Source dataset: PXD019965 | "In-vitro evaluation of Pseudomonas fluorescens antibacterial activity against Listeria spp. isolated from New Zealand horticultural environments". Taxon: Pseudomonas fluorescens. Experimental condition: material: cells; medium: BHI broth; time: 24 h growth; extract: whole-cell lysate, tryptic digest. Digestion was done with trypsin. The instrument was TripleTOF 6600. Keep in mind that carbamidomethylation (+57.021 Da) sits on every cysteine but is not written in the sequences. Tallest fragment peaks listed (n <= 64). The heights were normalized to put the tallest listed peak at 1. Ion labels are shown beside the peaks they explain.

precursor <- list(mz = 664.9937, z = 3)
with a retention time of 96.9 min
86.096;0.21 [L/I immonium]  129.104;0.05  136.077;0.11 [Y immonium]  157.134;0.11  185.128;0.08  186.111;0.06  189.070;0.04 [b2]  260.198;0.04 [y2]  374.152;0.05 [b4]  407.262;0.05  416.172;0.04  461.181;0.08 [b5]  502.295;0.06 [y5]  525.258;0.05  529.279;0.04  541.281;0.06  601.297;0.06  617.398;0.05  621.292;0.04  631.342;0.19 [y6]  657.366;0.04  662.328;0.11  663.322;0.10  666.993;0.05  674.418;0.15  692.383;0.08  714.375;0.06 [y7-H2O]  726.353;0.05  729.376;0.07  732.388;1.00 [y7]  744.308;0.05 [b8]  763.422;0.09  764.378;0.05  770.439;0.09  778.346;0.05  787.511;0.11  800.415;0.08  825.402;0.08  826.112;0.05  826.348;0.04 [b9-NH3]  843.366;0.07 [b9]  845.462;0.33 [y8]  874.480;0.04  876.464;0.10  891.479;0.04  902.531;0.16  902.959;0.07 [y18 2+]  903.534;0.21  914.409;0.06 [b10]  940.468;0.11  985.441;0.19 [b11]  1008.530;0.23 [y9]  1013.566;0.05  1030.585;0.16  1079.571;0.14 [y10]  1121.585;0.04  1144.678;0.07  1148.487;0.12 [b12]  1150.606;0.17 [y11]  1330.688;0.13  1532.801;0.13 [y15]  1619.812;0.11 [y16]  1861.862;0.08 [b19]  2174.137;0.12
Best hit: GMNASPEGVAAYLTENAGKL (0.99)
Formula: C85H137N23O30S
Precursor mass error: -1.5 ppm
Bond coverage: 13 of 19
Residues whose order the peaks leave open: G1-M2, N3-A4, P6-G8, N16-G18